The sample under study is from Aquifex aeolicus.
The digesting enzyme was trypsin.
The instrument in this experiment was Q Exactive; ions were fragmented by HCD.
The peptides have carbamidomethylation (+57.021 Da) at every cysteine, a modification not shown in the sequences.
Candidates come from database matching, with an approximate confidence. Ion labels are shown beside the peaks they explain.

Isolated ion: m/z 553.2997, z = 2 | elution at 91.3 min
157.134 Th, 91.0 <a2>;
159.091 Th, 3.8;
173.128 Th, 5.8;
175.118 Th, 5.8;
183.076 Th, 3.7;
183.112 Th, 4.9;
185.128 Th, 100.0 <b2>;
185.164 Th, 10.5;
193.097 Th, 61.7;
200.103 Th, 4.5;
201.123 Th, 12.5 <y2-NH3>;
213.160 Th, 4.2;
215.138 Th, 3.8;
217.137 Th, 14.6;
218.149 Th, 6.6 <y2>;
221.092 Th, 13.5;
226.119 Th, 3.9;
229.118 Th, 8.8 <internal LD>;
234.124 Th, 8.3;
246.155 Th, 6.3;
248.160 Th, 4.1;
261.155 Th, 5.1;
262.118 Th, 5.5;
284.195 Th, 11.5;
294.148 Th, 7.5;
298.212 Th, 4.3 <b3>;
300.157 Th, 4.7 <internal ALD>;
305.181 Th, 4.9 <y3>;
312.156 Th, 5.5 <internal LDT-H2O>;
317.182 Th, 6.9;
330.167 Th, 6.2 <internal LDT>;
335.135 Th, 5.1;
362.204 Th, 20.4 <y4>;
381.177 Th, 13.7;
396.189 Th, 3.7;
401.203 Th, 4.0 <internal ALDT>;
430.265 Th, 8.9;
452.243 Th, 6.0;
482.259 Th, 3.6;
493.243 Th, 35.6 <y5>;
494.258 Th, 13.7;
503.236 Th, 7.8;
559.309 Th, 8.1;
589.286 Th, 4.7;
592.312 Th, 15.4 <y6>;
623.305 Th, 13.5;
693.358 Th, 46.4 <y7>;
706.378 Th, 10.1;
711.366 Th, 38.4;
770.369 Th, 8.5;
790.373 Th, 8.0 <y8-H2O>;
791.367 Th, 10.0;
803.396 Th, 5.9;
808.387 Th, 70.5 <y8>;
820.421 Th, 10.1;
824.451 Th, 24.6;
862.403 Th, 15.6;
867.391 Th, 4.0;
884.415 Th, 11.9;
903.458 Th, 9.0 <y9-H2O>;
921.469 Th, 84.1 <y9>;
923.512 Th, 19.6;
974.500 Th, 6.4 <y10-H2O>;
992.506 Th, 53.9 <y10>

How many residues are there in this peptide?
Number of residues: 11.

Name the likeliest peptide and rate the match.
- IALDTVMGSAK: secure
Likely also present: GYNFELSM(ox)K [z=2] - 221.092: b2 | 294.148: y2 | 335.135: b3 | 381.177: y3 | 623.305: y5 | 770.369: y6 | 884.415: y7